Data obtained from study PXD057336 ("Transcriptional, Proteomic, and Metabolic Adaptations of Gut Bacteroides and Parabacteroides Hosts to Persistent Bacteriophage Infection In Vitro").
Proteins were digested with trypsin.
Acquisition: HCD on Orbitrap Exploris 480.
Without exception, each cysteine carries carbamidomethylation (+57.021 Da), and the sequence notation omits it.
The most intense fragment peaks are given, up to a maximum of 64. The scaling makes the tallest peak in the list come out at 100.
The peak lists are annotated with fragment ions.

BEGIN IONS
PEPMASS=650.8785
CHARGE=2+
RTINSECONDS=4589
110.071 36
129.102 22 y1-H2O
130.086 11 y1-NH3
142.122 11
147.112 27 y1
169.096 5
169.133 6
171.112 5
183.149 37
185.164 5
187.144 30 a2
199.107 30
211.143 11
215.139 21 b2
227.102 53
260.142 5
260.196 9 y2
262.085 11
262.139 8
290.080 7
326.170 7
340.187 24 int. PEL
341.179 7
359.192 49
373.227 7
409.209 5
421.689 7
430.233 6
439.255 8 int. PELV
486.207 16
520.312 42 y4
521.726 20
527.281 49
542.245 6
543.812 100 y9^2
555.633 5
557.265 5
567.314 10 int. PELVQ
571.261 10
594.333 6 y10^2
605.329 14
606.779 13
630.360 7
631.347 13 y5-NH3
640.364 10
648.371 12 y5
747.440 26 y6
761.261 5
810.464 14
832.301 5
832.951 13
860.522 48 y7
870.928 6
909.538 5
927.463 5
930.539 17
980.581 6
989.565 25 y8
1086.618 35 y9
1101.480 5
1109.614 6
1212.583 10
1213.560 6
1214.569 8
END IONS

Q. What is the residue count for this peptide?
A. The peptide is 11 residues long.

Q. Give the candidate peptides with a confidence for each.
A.
1) LTPELVQPYLK - 99%

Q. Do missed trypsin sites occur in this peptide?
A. Zero missed sites.

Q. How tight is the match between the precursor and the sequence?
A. Using the theoretical m/z of 650.8792, one obtains an error of -1.1 ppm.

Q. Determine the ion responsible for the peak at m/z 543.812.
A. m/z 543.812: y9^2, the last 9 residues (PELVQPYLK), charge 2+.

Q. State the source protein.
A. Low specificity L-threonine aldolase (DWW10_12855, A0A412Y629, Bacteroides intestinalis), residues 116 to 126; number of other genes with the same peptide: 3.